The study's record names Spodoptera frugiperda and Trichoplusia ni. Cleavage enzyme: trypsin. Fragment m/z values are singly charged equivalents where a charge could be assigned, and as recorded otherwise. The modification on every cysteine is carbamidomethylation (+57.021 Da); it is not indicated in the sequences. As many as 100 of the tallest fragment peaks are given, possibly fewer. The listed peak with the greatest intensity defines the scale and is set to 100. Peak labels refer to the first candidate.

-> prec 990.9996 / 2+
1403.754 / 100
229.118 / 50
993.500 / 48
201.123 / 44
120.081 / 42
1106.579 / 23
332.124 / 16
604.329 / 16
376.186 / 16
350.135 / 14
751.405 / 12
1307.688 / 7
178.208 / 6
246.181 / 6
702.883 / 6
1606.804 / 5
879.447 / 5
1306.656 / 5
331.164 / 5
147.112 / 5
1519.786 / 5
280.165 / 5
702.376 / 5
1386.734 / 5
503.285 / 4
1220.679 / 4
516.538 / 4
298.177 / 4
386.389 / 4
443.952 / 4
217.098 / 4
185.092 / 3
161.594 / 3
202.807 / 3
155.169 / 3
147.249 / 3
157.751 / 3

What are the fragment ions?
147.112 is y1, 246.181 is y2, 503.285 is y4, 604.329 is y5, 751.405 is y6, 879.447 is y7, 993.500 is y8, 1106.579 is y9, 1403.754 is y12, 702.376 is y12^2, 229.118 is b2, 376.186 is b3, 1386.734 is y12-NH3, 201.123 is a2, 185.092 is int(PS), 280.165 is int(PSL-H2O), 298.177 is int(PSL), 332.124 is int(FSD-H2O), 350.135 is int(FSD), 120.081 is imm(F), 702.883 is y12^2 isotope

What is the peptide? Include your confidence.
DLFSDPSLLNQFTQEVK
How sure: high

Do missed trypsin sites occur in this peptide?
No, none.

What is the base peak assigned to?
The peak at m/z 1403.754 is the ion y12, which here means the last 12 residues (PSLLNQFTQEVK), charge 1+.

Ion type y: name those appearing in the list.
y1, y2, y4, y5, y6, y7, y8, y9 and y12.